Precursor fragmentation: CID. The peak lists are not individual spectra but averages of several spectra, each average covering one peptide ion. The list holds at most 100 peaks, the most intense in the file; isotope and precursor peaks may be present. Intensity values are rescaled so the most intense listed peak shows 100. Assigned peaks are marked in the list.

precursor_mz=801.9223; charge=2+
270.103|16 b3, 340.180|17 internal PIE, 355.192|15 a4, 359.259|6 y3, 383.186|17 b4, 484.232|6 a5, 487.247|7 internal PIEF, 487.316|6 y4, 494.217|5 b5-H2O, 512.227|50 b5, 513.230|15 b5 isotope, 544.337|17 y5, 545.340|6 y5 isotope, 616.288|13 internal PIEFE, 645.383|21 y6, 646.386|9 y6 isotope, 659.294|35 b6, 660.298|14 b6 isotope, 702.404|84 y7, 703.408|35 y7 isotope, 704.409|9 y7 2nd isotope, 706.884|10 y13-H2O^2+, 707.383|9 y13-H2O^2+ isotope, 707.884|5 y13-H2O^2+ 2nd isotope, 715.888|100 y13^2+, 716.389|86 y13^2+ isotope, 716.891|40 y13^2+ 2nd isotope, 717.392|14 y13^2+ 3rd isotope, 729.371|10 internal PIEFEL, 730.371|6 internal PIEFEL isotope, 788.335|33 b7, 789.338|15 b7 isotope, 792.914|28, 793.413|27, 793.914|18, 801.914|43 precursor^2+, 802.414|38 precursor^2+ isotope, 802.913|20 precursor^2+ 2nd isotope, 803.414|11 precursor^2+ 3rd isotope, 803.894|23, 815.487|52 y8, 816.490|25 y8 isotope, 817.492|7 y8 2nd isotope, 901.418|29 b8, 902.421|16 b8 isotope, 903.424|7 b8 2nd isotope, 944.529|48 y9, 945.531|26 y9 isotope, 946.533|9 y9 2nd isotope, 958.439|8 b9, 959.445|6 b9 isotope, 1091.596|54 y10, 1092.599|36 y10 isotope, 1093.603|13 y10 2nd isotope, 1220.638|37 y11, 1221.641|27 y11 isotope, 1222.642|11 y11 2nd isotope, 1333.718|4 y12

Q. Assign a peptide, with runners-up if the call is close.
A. GDPIEFELGTGQVIK [high, 99%]

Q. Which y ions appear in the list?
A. y3, y4, y5, y6, y7, y8, y9, y10, y11, y12 and y13.